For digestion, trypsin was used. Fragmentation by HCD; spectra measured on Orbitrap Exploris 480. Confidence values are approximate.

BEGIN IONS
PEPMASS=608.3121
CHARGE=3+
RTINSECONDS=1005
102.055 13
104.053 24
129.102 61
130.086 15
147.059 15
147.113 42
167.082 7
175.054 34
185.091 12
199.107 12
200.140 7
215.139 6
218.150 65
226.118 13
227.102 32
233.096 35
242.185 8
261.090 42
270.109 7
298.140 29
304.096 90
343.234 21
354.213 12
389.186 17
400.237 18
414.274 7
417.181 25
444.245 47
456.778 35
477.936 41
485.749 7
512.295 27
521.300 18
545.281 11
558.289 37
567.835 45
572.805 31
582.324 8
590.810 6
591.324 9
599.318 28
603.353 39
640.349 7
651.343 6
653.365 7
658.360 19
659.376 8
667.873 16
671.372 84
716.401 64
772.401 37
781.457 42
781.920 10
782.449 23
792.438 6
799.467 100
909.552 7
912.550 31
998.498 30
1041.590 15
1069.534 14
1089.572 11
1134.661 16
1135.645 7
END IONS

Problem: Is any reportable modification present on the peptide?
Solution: None.

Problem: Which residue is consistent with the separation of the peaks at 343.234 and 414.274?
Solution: The gap is 71.040, which matches alanine (A), residue mass 71.037.

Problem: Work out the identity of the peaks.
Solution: 147.11 y1, 343.23 y3, 414.27 y4, 781.46 y8, 909.55 y9, 1134.66 y11, 567.84 y11++, 603.35 y12++, 667.87 y13++, 716.40 y14++, 477.94 y14+++, 781.92 y15++, 261.09 b2, 129.10 y1-H2O, 130.09 y1-NH3, 102.06 a1, 233.10 a2, 298.14 internal PEA, 354.21 internal PQK, 651.34 internal PEAPQK, 104.05 imm. M

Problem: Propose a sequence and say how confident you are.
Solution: EMMPEAPQKPQAAAPVK (prob. 99%)
Probably mixed in: ACEIKLNPEAK (2+, m/z 608.32): 175.05 b2, 218.15 y2, 304.10 b3, 417.18 b4, 444.25 y4, 558.29 y5, 658.36 b6, 671.37 y6, 772.40 b7, 799.47 y7, 912.55 y8, 998.50 b9, 1041.59 y9, 1069.53 b10